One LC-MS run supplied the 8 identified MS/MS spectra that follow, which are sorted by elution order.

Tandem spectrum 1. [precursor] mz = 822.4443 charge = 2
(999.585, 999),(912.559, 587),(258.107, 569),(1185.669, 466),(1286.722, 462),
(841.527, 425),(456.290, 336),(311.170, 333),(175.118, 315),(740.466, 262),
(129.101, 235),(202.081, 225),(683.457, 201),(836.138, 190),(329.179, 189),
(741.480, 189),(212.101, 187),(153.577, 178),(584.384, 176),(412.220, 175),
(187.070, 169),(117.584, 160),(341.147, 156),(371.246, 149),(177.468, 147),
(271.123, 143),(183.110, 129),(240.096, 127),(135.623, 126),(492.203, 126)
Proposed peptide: EGAVTWSATGVKPALR isolated at M+1
Estimated confidence: 0.99
Formula: C73H119N21O22
Backbone bonds with an ion: 12 of 15
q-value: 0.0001
Neutral mass: 1642.874 Da (M+1 peak)
Residues the ladder does not order: E1-G2, P13-L15
Fragment annotation: 175.118 is y1 +R | 456.290 is y4 +PAL | 584.384 is y5 +K | 683.457 is y6 +V | 740.466 is y7 +G | 841.527 is y8 +T | 912.559 is y9 +A | 999.585 is y10 +S | 1185.669 is y11 +W | 1286.722 is y12 +T | 187.070 is b2 +EG | 258.107 is b3 +A | 240.096 is b3-H2O | 329.179 is int. GAVT

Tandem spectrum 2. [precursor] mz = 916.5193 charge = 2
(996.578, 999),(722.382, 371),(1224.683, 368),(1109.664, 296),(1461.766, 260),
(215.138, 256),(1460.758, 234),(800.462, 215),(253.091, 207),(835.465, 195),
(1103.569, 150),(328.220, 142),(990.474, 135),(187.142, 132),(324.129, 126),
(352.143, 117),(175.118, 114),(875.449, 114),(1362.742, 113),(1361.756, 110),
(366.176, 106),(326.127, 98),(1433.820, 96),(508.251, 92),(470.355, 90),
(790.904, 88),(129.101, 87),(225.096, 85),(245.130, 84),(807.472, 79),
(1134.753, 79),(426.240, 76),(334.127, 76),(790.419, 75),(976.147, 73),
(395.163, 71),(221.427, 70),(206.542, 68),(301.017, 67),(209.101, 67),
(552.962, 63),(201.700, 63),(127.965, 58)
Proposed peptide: TLLAAHDIPVPAGTVVTR isolated at M+1
Estimated confidence: 0.90
Formula: C82H139N23O24
Backbone bonds with an ion: 8 of 17
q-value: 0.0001
Neutral mass: 1831.024 Da (M+1 peak)
Residues the ladder does not order: T1-L2, P9-V10, P11-T17
Fragment annotation: 175.118 is y1 +R | 800.462 is y8 | 996.578 is y10 +PV | 1109.664 is y11 +I | 1224.683 is y12 +D | 1361.756 is y13 +H | 215.138 is b2 +TL | 328.220 is b3 +L | 722.382 is b7 | 835.465 is b8 +I | 187.142 is a2 | 807.472 is a8 | 209.101 is int. AH | 225.096 is int. HD-CO | 253.091 is int. HD | 324.129 is int. AHD | 366.176 is int. HDI | 395.163 is int. AAHD

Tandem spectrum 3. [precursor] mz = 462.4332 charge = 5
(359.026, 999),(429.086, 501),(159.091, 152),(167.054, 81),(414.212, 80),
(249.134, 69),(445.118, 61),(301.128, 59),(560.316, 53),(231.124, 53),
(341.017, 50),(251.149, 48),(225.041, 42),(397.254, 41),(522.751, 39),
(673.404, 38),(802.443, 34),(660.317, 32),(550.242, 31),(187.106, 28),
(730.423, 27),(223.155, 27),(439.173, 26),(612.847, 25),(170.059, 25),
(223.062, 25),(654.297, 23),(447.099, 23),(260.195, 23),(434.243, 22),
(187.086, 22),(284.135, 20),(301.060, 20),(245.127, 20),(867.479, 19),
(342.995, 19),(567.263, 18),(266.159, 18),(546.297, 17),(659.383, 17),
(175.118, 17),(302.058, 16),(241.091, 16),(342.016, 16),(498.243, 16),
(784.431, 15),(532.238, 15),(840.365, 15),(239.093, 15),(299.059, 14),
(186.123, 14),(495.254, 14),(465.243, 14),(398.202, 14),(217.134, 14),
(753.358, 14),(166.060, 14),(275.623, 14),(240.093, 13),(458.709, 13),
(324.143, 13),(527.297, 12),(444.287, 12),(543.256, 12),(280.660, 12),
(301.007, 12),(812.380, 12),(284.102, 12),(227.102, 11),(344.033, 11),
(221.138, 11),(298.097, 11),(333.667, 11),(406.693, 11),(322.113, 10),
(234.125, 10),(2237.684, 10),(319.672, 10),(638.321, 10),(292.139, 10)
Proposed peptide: KHWDVSGPHFAGWELYHLK isolated at M+1
Estimated confidence: 0.99
Formula: C111H151N29O26
Backbone bonds with an ion: 11 of 18
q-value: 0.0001
Neutral mass: 2307.130 Da (M+1 peak)
Residues the ladder does not order: K1-H2, W3-D4, G7-H9, F10-G12, L18-K19
Fragment annotation: 260.195 is y2 +LK | 397.254 is y3 +H | 560.316 is y4 +Y | 280.660 is y4 2+ | 673.404 is y5 +L | 802.443 is y6 +E | 266.159 is b2 +KH | 567.263 is b4 +WD | 284.135 is b4 2+ | 333.667 is b5 2+ +V | 753.358 is b6 +S | 522.751 is b9 2+ +GPH | 660.317 is b12 2+ +FAG | 784.431 is y6-H2O | 249.134 is b2-NH3 | 550.242 is b4-NH3 | 275.623 is b4-NH3 2+ | 159.091 is W immonium

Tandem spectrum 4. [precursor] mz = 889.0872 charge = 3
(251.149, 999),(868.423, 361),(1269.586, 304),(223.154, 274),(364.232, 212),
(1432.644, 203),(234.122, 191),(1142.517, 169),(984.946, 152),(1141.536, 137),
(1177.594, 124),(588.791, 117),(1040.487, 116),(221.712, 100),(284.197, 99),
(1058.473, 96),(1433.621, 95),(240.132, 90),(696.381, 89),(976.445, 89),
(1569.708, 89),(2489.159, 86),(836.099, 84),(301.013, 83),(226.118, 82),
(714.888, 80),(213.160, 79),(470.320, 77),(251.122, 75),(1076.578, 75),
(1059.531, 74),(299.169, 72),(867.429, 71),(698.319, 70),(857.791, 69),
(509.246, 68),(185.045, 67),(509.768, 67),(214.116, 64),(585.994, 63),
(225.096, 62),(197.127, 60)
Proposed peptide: LHIQGFPTSNHYGATGDGLC[Carbamidomethyl]LSYR isolated at M+1
Estimated confidence: 0.90
Formula: C117H174N34O36S
Backbone bonds with an ion: 11 of 23
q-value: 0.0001
Neutral mass: 2664.240 Da (M+1 peak)
Residues the ladder does not order: L1-H2, Q4-G5, P7-N10, G13-A14, G16-D17, G18-L19, C20-R24
Fragment annotation: 698.319 is y5 | 868.423 is y7 +GL | 1040.487 is y9 +GD | 1141.536 is y10 +T | 1269.586 is y12 +GA | 1432.644 is y13 +Y | 1569.708 is y14 +H | 984.946 is y18 2+ | 1058.473 is y19 2+ +F | 251.149 is b2 +LH | 364.232 is b3 +I | 696.381 is b6 +QGF | 976.445 is y18-NH3 2+ | 1142.517 is y21-NH3 2+ | 223.154 is a2 | 299.169 is int. IQG

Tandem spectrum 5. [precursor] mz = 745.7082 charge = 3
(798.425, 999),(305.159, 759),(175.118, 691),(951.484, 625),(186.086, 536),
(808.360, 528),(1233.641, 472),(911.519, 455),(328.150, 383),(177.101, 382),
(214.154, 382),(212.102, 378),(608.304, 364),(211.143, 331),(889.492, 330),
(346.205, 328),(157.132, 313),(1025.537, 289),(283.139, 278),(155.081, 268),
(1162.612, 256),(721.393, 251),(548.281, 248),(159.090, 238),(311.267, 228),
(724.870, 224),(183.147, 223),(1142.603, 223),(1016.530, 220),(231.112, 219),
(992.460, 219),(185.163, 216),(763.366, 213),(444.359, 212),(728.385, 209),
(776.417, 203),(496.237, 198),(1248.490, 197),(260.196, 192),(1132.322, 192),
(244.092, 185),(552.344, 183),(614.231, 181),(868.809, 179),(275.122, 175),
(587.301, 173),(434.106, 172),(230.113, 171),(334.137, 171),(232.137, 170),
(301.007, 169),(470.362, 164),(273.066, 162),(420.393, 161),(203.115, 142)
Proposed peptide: GAGFPGEGTNLAHNLPLMANPR isolated at M+1
Estimated confidence: 0.90
Formula: C97H152N30O29S
Backbone bonds with an ion: 7 of 21
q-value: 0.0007
Neutral mass: 2234.103 Da (M+1 peak)
Residues the ladder does not order: G1-G3, P5-L11, H13-N14, P16-P21
Fragment annotation: 175.118 is y1 +R | 798.425 is y7 | 911.519 is y8 +L | 1162.612 is y10 +HN | 1233.641 is y11 +A | 951.484 is y18 2+ | 186.086 is b3 +GAG | 244.092 is int. GEG | 283.139 is int. ANP

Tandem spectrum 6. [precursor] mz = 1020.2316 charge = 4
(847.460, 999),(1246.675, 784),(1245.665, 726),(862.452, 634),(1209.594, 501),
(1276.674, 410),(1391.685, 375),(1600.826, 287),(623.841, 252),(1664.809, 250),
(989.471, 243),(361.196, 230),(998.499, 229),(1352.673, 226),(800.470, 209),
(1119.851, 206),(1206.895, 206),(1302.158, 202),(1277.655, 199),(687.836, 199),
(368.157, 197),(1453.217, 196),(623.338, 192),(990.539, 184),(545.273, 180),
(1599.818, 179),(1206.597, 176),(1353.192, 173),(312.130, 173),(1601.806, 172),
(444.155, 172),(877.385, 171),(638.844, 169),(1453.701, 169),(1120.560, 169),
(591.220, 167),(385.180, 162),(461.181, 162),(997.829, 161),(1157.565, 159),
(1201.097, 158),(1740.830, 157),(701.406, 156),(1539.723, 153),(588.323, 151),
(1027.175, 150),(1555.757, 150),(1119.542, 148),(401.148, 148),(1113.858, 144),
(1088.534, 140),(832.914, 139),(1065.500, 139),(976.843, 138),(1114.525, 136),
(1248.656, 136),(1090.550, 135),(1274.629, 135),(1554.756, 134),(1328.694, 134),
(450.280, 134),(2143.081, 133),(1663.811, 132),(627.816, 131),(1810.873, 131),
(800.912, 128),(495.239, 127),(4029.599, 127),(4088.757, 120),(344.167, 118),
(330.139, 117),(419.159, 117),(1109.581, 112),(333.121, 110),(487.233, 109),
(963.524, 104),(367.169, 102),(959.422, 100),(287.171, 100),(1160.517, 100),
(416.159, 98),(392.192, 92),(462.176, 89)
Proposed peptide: GASNMFLYDSSAETGKPLTTHQWYDGTQKPWEFKR isolated at M+1
Estimated confidence: 0.90
Formula: C184H266N48O56S
Backbone bonds with an ion: 15 of 34
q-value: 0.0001
Neutral mass: 4076.897 Da (M+1 peak)
Residues the ladder does not order: G1-N4, F6-L7, Y8-D9, S11-E13, G15-K16, P17-Q22, G26-Q28, P30-E32, F33-R35
Fragment annotation: 450.280 is y3 +FKR | 862.452 is y6 +PWE | 990.539 is y7 +K | 1276.674 is y10 +GTQ | 638.844 is y10 2+ | 1391.685 is y11 +D | 1554.756 is y12 +Y | 1740.830 is y13 +W | 1209.594 is y19 2+ | 1302.158 is y21 2+ +GK | 1352.673 is y22 2+ +T | 997.829 is y25 3+ +SAE | 1539.723 is y26 2+ +S | 1119.542 is y28 3+ +YD | 330.139 is b4 | 461.181 is b5 +M | 687.836 is y11-NH3 2+ | 1201.097 is y19-NH3 2+ | 312.130 is b4-H2O | 444.155 is b5-NH3 | 591.220 is b6-NH3 | 1160.517 is b22-NH3 2+ | 287.171 is int. TGK | 333.121 is int. SNM | 367.169 is int. THQ | 1555.757 is y12 M+1

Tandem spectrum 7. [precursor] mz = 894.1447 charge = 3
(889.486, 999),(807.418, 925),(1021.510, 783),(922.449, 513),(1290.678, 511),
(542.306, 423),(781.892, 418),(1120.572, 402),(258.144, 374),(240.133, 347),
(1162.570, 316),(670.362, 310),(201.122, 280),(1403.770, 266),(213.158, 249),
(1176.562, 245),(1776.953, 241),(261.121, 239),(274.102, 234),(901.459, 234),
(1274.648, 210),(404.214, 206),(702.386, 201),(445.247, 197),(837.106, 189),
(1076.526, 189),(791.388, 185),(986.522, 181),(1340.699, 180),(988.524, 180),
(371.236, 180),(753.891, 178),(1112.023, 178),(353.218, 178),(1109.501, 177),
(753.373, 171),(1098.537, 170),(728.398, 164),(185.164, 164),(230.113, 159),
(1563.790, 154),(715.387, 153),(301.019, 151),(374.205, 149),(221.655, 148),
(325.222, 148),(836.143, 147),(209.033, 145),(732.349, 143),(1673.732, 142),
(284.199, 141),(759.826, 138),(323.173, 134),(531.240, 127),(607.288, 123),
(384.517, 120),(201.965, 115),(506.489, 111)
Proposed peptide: AVSLTGDKEPYLLGLVVDHQGNPVR isolated at M+3
Estimated confidence: 0.90
Formula: C119H193N33O37
Backbone bonds with an ion: 11 of 24
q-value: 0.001
Neutral mass: 2679.412 Da (M+3 peak)
Residues the ladder does not order: A1-S3, T5-E9, P10-L12, G14-L15, G21-R25
Fragment annotation: 542.306 is y5 | 670.362 is y6 +Q | 807.418 is y7 +H | 404.214 is y7 2+ | 922.449 is y8 +D | 1021.510 is y9 +V | 1120.572 is y10 +V | 1290.678 is y12 +GL | 1403.770 is y13 +L | 702.386 is y13 2+ | 1776.953 is y16 +PYL | 258.144 is b3 +AVS | 371.236 is b4 +L | 901.459 is b9 | 1274.648 is b12 +PYL | 240.133 is b3-H2O | 353.218 is b4-H2O | 185.164 is int. LV-CO | 201.122 is int. SL | 213.158 is int. LV | 261.121 is int. PY | 274.102 is int. TGD | 374.205 is int. PYL

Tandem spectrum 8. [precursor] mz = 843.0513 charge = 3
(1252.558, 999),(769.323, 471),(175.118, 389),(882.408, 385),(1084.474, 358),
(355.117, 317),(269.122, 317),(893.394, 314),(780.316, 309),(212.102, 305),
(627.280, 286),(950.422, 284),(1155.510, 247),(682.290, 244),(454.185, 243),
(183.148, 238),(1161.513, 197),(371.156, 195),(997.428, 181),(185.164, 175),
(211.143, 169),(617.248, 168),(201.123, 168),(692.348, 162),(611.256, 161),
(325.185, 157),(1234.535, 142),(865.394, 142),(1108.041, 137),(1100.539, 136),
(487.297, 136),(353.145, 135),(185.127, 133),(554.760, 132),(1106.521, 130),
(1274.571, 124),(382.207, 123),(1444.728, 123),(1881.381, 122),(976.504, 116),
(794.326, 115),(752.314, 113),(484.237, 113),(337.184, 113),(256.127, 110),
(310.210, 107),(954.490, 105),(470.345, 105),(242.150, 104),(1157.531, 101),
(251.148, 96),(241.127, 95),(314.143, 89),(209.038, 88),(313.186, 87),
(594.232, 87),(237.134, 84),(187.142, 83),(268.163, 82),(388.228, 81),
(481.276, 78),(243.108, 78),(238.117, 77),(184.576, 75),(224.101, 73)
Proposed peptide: GC[Carbamidomethyl]HVYYLGPNLPASDLSAFC[Carbamidomethyl]ER isolated at M+1
Estimated confidence: 0.99
Formula: C111H164N30O34S2
Backbone bonds with an ion: 16 of 21
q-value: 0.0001
Neutral mass: 2526.132 Da (M+1 peak)
Residues the ladder does not order: G1-H3, P9-N10, F19-E21
Fragment annotation: 175.118 is y1 +R | 611.256 is y4 +FC[Carbamidomethyl]E | 682.290 is y5 +A | 769.323 is y6 +S | 882.408 is y7 +L | 997.428 is y8 +D | 1084.474 is y9 +S | 1155.510 is y10 +A | 1252.558 is y11 +P | 355.117 is b3 +GC[Carbamidomethyl]H | 454.185 is b4 +V | 617.248 is b5 +Y | 780.316 is b6 +Y | 893.394 is b7 +L | 950.422 is b8 +G | 1161.513 is b10 +PN | 594.232 is y4-NH3 | 752.314 is y6-NH3 | 865.394 is y7-NH3 | 1234.535 is y11-H2O | 183.148 is int. LP-CO | 201.123 is int. LS | 211.143 is int. LP | 212.102 is int. PN | 237.134 is int. HV | 238.117 is int. PAS-H2O | 256.127 is int. PAS | 268.163 is int. LGP | 269.122 is int. GPN | 325.185 is int. PNL | 371.156 is int. PASD | 382.207 is int. LGPN | 484.237 is int. PASDL

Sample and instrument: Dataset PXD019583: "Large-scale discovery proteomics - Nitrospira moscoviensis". Organism: Nitrospira moscoviensis. Sample details: run type: fraction series; strain: M-1; genome: NZ_CP011801.1; material: cells; medium: NOB mineral salts medium with nitrite; setting: membrane bioreactor, steady state; extract: soluble protein fraction, high pH reversed-phase fractionated; fraction: high pH fraction 6. Proteins were cut into peptides with trypsin. Tandem mass spectra were obtained on Q Exactive.